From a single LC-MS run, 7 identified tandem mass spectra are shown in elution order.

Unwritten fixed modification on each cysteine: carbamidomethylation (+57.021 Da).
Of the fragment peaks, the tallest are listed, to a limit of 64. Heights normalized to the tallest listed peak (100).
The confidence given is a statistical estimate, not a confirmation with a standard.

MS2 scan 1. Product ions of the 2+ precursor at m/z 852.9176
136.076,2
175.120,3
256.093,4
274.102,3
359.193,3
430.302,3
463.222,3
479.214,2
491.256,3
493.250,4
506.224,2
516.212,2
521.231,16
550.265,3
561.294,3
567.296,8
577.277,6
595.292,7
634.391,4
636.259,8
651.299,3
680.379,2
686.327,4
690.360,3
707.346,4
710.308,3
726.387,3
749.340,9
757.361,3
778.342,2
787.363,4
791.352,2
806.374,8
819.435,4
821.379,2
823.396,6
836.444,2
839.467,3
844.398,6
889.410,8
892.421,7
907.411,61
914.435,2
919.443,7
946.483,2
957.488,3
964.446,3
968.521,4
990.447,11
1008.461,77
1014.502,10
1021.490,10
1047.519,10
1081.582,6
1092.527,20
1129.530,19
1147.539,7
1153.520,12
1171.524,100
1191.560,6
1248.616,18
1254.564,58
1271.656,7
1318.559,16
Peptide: ALYDIDGLSAHEICK
Conf.: fairly confident
Monoisotopic mass: 1703.8189 Da; Source protein: Heat shock protein HSLV, putative (BN1205_019710, B9Q6F6)
Fragment matches: {"y5": 686.327, "y6": 757.361, "y7": 844.398, "y8": 957.488, "y9": 1014.502, "y10": 1129.530, "b4": 463.222, "immonium Y": 136.076}
Apparently also in the isolation window: GTDIM[Oxidation]YTGTLDCWR [z=2] - y1 175.120, b3 274.102, y3 521.231, y4 636.259, y5 749.340, y7 907.411, y8 1008.461, y9 1171.524, y10 1318.559

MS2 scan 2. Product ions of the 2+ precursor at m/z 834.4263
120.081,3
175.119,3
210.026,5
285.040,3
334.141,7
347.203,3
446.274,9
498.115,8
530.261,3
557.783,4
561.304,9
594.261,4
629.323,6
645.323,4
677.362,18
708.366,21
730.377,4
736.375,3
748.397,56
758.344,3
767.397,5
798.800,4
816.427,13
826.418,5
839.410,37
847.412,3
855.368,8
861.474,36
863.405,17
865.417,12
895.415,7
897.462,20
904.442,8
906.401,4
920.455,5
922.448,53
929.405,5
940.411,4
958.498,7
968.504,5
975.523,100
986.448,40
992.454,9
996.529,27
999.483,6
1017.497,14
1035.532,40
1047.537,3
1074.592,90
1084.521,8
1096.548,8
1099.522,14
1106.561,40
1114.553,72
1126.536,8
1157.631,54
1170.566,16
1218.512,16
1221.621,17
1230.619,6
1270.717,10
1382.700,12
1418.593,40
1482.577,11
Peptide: GEFLM[Oxidation]VNIASTSVGAR
Conf.: confident
Monoisotopic mass: 1666.8349 Da; Source protein: protein-synthesizing GTPase (BN1205_061320, B9PW44)
Fragment matches: {"y1": 175.119, "y7": 677.362, "y8": 748.397, "y9": 861.474, "y10": 975.523, "y11": 1074.592, "y12": 1221.621, "b3": 334.141, "b5": 594.261, "b8": 920.455, "y10-NH3": 958.498, "y12-CH4SO": 1157.631, "y13-CH4SO": 1270.717, "b5-CH4SO": 530.261, "immonium F": 120.081}

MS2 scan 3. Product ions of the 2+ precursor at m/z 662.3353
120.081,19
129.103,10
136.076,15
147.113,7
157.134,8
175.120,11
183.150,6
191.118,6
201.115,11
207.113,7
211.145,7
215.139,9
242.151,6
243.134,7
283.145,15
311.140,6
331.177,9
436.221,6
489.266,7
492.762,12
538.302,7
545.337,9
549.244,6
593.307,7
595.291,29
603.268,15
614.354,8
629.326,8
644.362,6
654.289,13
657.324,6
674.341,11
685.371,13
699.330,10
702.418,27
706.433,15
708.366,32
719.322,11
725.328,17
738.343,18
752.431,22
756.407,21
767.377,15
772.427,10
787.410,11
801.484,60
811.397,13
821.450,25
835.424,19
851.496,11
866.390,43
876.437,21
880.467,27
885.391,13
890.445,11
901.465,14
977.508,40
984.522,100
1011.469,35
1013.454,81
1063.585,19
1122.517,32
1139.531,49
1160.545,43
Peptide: MEELLIFGSER
Conf.: fairly confident
Monoisotopic mass: 1322.6540 Da
Fragment matches: {"y1": 175.120, "y5": 595.291, "y6": 708.366, "y7": 821.450, "y9": 1063.585, "b7": 876.437, "immonium F": 120.081}

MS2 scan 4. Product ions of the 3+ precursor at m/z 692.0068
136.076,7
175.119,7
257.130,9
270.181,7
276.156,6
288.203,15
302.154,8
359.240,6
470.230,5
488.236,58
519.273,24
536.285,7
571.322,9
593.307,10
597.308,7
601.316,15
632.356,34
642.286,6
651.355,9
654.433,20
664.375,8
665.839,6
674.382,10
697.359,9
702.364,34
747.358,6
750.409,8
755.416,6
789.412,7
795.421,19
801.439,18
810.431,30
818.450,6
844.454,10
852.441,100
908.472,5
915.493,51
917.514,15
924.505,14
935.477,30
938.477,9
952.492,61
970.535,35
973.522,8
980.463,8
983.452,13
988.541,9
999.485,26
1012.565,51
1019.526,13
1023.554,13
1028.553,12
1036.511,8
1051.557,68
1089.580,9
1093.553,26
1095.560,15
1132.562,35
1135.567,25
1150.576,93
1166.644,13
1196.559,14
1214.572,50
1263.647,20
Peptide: VAMIGSGMIGGTM[Oxidation]GYLCALR
Conf.: confident
Monoisotopic mass: 2072.9879 Da; Source protein: L-lactate dehydrogenase (BN1205_023290, A0A0F7UY31)
Fragment matches: {"y1": 175.119, "y2": 288.203, "y3": 359.240, "y4": 519.273, "y5": 632.356, "y6": 795.421, "y7": 852.441, "y8": 999.485, "y11": 1214.572, "b3": 302.154, "b8": 747.358, "y8-CH4SO": 935.477, "y10-CH4SO": 1093.553, "y11-CH4SO": 1150.576, "y11-H2O": 1196.559, "y12-CH4SO": 1263.647, "immonium Y": 136.076}

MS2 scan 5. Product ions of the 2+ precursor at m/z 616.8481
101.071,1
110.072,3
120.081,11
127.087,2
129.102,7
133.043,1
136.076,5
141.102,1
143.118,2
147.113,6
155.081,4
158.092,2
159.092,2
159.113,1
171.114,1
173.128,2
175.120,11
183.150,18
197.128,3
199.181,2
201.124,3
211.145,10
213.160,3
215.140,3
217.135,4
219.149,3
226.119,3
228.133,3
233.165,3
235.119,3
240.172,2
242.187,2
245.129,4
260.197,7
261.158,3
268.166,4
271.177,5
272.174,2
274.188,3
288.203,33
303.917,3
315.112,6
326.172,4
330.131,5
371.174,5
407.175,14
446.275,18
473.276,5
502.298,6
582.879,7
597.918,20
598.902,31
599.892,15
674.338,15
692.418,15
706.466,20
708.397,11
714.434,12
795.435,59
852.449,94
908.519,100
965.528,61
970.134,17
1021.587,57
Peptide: IGPICFVWLK
Conf.: confident
Monoisotopic mass: 1231.6787 Da; Source protein: Kelch motif domain-containing protein (BN1205_019490, V4Z7K5)
Fragment matches: {"y1": 147.113, "y2": 260.197, "y3": 446.275, "y5": 692.418, "y6": 852.449, "y7": 965.528, "b2": 171.114, "b3": 268.166, "y1-H2O": 129.102, "y2-H2O": 242.187, "a2": 143.118, "a3": 240.172, "internal PIC": 371.174, "internal CFV": 407.175, "immonium F": 120.081, "immonium C(cam)": 133.043, "immonium W": 159.092}

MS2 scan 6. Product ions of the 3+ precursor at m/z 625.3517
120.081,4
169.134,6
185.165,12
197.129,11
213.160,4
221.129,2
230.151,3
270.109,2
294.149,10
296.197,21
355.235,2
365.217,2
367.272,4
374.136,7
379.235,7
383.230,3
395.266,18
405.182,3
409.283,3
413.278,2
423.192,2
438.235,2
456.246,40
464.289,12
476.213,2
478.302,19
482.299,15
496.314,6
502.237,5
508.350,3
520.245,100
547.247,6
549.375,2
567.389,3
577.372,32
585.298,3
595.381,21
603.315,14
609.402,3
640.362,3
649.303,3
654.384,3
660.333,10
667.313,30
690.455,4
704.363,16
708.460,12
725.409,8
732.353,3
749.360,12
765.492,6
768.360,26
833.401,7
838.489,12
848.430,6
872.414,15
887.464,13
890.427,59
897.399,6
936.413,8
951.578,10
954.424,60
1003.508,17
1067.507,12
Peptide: LVPVVVSLLGETFPEM[Oxidation]K
Conf.: fairly confident
Monoisotopic mass: 1873.0271 Da
Fragment matches: {"y2": 294.149, "y3": 423.192, "y4": 520.245, "y5": 667.313, "y6": 768.360, "y7": 897.399, "y8": 954.424, "y9": 1067.507, "b2": 213.160, "b4": 409.283, "b5": 508.350, "y2-CH4SO": 230.151, "y3-H2O": 405.182, "y4-CH4SO": 456.246, "y4-H2O": 502.237, "y5-CH4SO": 603.315, "y5-H2O": 649.303, "y6-CH4SO": 704.363, "y7-CH4SO": 833.401, "y8-CH4SO": 890.427, "y8-H2O": 936.413, "y9-CH4SO": 1003.508, "a2": 185.165, "internal VPV": 296.197, "internal PEM[Oxidation]": 374.136, "internal VPVV": 395.266, "internal VSLL": 413.278, "internal PVVVS": 482.299, "internal PVVVSL": 595.381, "immonium F": 120.081}

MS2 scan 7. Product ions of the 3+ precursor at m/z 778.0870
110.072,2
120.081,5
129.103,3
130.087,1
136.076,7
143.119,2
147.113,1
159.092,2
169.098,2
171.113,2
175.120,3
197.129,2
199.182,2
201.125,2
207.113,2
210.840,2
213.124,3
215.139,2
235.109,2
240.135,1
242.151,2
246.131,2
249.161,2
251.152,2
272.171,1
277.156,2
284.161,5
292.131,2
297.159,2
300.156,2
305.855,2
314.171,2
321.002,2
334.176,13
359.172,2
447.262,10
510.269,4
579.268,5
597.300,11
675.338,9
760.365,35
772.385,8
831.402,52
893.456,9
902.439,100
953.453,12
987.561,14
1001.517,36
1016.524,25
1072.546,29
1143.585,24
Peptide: AVYLIGYPAAGLAAVAAYSYATR
Conf.: confident
Monoisotopic mass: 2331.2263 Da; Source protein: Uncharacterized protein (BN1205_006830, A0A125YWF7)
Fragment matches: {"y1": 175.120, "y4": 510.269, "y5": 597.300, "y6": 760.365, "y7": 831.402, "y8": 902.439, "y9": 1001.517, "y10": 1072.546, "y11": 1143.585, "b2": 171.113, "b3": 334.176, "b4": 447.262, "a2": 143.119, "internal PA": 169.098, "internal AY-CO": 207.113, "internal AY": 235.109, "internal PAA": 240.135, "internal AGL": 242.151, "internal YL-CO": 249.161, "internal YL": 277.156, "internal PAAG": 297.159, "immonium Y": 136.076}

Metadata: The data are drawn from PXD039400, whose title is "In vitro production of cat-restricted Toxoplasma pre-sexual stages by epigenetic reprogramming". The study's record names Homo sapiens and Toxoplasma gondii RH. The proteins were cleaved with trypsin. Acquisition instrument: Q Exactive HF.